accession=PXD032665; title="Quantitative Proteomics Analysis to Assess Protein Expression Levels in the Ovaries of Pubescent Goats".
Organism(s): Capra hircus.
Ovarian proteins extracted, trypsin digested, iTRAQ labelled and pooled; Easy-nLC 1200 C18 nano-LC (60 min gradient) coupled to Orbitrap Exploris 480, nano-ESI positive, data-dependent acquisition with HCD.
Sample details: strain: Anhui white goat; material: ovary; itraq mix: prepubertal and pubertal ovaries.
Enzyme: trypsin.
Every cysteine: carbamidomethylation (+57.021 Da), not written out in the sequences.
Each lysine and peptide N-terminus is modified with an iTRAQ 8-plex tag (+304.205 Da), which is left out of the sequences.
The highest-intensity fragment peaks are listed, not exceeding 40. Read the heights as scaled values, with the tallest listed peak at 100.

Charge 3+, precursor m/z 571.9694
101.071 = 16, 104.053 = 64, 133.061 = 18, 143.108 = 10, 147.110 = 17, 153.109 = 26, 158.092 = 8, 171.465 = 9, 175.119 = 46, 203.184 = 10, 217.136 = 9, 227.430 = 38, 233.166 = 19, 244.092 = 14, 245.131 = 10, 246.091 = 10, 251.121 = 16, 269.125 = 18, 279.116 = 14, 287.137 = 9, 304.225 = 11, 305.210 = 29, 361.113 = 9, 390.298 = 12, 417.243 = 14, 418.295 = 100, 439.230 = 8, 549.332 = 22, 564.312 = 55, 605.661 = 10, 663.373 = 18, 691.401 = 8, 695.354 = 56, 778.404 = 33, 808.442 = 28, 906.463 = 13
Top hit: IMNDQLMFLER
Probability: 99%
Close rivals: none
Mods: only the fixed ones
Chemical formula: C68[13C]7H124N19[15N]O21S2
Calculated monoisotopic mass: 1712.8897 Da
Mass error: -1.9 ppm
Matched intensity: 75%
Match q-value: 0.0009
Observed mass: 1712.886 Da
Fragment assignments:
175.119,y1
417.243,y3
564.312,y4
695.354,y5
808.442,y6
418.295,b1
549.332,b2
663.373,b3
778.404,b4
906.463,b5
158.092,y1-NH3
287.137,y2-NH3
390.298,a1
217.136,int(LM-CO)
244.092,int(DQ)
245.131,int(LM)
246.091,int(MN)
251.121,int(MF-CO)
279.116,int(MF)
361.113,int(MND)
101.071,imm. Q
104.053,imm. M
305.210,intact tag